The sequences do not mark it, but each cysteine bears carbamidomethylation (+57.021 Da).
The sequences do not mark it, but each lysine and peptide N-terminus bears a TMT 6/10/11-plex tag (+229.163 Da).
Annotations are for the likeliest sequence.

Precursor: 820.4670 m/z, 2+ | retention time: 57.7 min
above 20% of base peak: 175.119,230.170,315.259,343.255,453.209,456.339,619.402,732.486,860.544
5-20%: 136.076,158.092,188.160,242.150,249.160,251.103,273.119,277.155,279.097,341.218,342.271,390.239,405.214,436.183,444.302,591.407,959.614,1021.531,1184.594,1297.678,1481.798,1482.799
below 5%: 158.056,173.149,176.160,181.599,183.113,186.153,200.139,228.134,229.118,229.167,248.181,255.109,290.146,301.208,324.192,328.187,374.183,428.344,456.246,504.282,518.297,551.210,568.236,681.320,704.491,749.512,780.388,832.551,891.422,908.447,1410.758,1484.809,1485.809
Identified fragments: 136.076 immonium Y, 158.092 y1-17, 175.119 y1, 200.139 internal-QV-28, 228.134 internal-QV, 229.118 internal-LD, 230.170 whole tag, 242.150 internal-LQ, 249.160 internal-LY-28, 251.103 internal-DY-28, 273.119 y2-17, 277.155 internal-LY, 279.097 internal-DY, 290.146 y2, 315.259 a1, 328.187 internal-VLD, 341.218 internal-LQV, 343.255 b1, 390.239 internal-LYL, 405.214 internal-YLQ, 428.344 a2, 436.183 y3-17, 453.209 y3, 456.246 internal-QVLD, 456.339 b2, 504.282 internal-YLQV, 518.297 internal-LYLQ, 551.210 y4-17, 568.236 y4, 591.407 a3, 619.402 b3, 681.320 y5, 704.491 a4, 732.486 b4, 780.388 y6, 832.551 a5, 860.544 b5, 891.422 y7-17, 908.447 y7, 959.614 b6, 1021.531 y8, 1184.594 y9, 1297.678 y10
Rank 1: ILYLQVLDYDR
Posterior probability: 99%
Other contenders: -
Molecular formula: C74[13C]4H123N16[15N]O21
Share of listed intensity explained: 88%
Cleavages seen: 10 of 10
Protein match: Synaptotagmin-7 (Syt7, Q62747)
Residues: 218-228
Order taken from the database: none

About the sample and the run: The sample was obtained from Rattus norvegicus. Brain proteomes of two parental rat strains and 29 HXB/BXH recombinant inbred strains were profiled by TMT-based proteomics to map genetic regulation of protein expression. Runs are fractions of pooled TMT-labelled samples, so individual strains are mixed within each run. Conditions of this sample: material: whole brain. Protein cleavage by trypsin. Peptides were fragmented with HCD and the spectra were recorded on Orbitrap Fusion.